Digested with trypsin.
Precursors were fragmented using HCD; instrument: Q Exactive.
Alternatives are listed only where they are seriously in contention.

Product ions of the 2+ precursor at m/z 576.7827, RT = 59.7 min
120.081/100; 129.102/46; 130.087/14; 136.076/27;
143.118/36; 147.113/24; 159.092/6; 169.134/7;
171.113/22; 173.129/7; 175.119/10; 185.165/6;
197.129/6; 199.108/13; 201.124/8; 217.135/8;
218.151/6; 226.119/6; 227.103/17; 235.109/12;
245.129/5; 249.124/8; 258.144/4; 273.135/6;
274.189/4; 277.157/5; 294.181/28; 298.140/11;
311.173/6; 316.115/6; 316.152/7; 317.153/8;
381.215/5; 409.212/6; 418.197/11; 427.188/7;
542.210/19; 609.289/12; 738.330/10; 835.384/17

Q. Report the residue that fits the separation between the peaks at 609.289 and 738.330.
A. The gap comes to 129.041. The residue that fits is glutamate (E), residue mass 129.043.

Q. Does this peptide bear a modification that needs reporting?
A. No modifications to list.

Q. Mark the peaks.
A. 147.113 -> y1+, 294.181 -> y2+, 409.212 -> y3+, 609.289 -> y5+, 738.330 -> y6+, 835.384 -> y7+, 418.197 -> y7++, 171.113 -> b2+, 129.102 -> y1-H2O+, 130.087 -> y1-NH3+, 277.157 -> y2-NH3+, 143.118 -> a2+, 199.108 -> PE-CO internal, 217.135 -> FP-CO internal, 227.103 -> PE internal, 245.129 -> FP internal, 298.140 -> PEA internal, 316.115 -> AED internal, 542.210 -> PEAED internal, 120.081 -> imm. F

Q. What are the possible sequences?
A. AVFPEAEDFK
Est. probability: 99%

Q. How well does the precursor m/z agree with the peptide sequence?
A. The expected m/z is 576.7822, making the error +0.8 ppm.

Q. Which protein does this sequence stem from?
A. Na(+)-translocating NADH-quinone reductase, C subunit (nqrC, Q73PG3), residues 47 to 56.